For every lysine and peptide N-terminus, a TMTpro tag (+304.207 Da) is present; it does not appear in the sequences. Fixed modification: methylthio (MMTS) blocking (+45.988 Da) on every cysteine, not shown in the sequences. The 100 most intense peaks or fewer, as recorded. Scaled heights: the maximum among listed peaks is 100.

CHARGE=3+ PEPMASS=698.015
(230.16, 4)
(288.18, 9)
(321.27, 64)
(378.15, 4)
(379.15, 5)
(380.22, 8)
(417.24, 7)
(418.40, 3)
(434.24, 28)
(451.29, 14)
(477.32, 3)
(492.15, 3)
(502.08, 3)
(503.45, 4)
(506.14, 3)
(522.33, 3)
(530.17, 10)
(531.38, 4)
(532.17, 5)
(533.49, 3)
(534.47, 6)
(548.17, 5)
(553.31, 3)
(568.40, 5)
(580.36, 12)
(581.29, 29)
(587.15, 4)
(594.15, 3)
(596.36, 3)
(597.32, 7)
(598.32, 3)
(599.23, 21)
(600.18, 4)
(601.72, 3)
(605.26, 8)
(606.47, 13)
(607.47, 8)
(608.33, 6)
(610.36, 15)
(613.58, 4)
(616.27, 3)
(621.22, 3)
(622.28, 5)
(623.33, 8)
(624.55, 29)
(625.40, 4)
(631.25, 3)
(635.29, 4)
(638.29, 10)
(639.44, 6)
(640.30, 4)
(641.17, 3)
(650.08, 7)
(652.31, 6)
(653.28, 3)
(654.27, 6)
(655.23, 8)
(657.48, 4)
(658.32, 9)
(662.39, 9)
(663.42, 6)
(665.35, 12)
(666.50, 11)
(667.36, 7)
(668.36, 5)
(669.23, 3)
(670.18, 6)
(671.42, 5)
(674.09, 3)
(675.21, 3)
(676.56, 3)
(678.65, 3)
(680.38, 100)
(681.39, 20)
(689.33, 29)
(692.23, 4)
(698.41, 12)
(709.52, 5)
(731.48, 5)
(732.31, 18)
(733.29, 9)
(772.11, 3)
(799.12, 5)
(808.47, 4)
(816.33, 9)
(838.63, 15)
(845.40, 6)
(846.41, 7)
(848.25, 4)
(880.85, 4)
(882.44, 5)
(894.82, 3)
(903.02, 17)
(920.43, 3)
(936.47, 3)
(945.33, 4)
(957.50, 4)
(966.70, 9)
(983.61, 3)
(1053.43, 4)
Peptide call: AFDQDGDGHITVDELR
How sure: 99%
Could also be: none close
Molecular formula: C83[13C]7H139N23[15N]2O32 | Theoretical neutral mass: 2091.0194 Da | Explained intensity: 30% | Backbone bonds with an ion: 9 of 15 | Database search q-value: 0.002 | Source protein: Calmodulin-like protein 5 (CALML5, Q9NZT1) | Residues: 89-104 | Protein's organism: Homo sapiens | Order taken from the database: A1-D3, Q4-D5, G6-D7, G8-H9, L15-R16
Assignments: 288.18 -> y2, 417.24 -> y3, 532.17 -> y4, 606.47 -> y11++, 610.36 -> a3, 624.55 -> b9++, 631.25 -> y5, 638.29 -> b3, 680.38 -> b10++, 732.31 -> y6, 733.29 -> y6 isotope, 838.63 -> b13++, 845.40 -> y7, 903.02 -> b14++, 1053.43 -> b7

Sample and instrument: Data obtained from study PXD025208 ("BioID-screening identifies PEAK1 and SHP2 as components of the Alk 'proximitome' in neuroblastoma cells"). Source species: Homo sapiens. Experimental condition: strain: neuroblastoma cell line expressing inducible ALK-BirA*; material: cells; extract: streptavidin pull-down of biotinylated proteins. The protease here was trypsin. Peptides were fragmented with CID and the spectra were recorded on Orbitrap Fusion Lumos. Expect fragment mass errors of up to 0.5 m/z.